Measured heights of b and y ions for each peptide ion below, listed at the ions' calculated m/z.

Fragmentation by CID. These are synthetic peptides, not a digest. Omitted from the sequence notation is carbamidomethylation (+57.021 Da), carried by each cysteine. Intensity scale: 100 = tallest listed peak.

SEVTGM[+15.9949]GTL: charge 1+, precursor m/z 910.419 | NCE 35
290.171:1 "y(3)+"
316.150:1 "b(3)+"
417.198:1 "b(4)+"
437.206:9 "y(4)+"
474.219:2 "b(5)+"
494.228:43 "y(5)+"
595.276:100 "y(6)+"
621.255:39 "b(6)+"
678.276:17 "b(7)+"
694.344:81 "y(7)+"
779.324:83 "b(8)+"
823.387:1 "y(8)+"

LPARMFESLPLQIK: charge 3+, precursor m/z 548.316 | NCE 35
211.144:1 "b(2)+"
251.173:1 "y(4)++"
260.197:1 "y(2)+"
282.181:1 "b(3)+"
285.165:1 "b(5)++"
299.700:23 "y(5)++"
356.242:1 "y(6)++"
358.699:2 "b(6)++"
388.255:1 "y(3)+"
399.758:2 "y(7)++"
423.221:14 "b(7)++"
438.282:1 "b(4)+"
464.279:1 "y(8)++"
466.737:22 "b(8)++"
501.340:4 "y(4)+"
523.279:65 "b(9)++"
537.813:1 "y(9)++"
569.323:1 "b(5)+"
571.805:1 "b(10)++"
598.392:100 "y(5)+"
603.334:1 "y(10)++"
628.347:1 "b(11)++"
681.384:1 "y(11)++"
692.376:2 "b(12)++"
711.476:3 "y(6)+"
716.903:11 "y(12)++"
748.918:1 "b(13)++"
765.429:31 "y(13)++"
798.508:10 "y(7)+"
845.434:4 "b(7)+"
927.551:1 "y(8)+"
932.466:10 "b(8)+"
1045.550:7 "b(9)+"
1074.619:1 "y(9)+"
1142.603:1 "b(10)+"

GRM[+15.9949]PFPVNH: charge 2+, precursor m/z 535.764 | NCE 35
156.077:22 "y(1)+"
214.130:6 "b(2)+"
270.120:44 "y(2)+"
303.147:1 "b(5)++"
307.158:1 "y(5)++"
351.673:5 "b(6)++"
361.165:13 "b(3)+"
369.188:5 "y(3)+"
401.207:4 "b(7)++"
429.202:4 "y(7)++"
458.218:9 "b(4)+"
458.229:9 "b(8)++"
466.241:72 "y(4)+"
507.253:5 "y(8)++"
605.286:78 "b(5)+"
613.309:2 "y(5)+"
702.339:5 "b(6)+"
710.362:16 "y(6)+"
801.408:84 "b(7)+"
857.397:6 "y(7)+"
915.451:100 "b(8)+"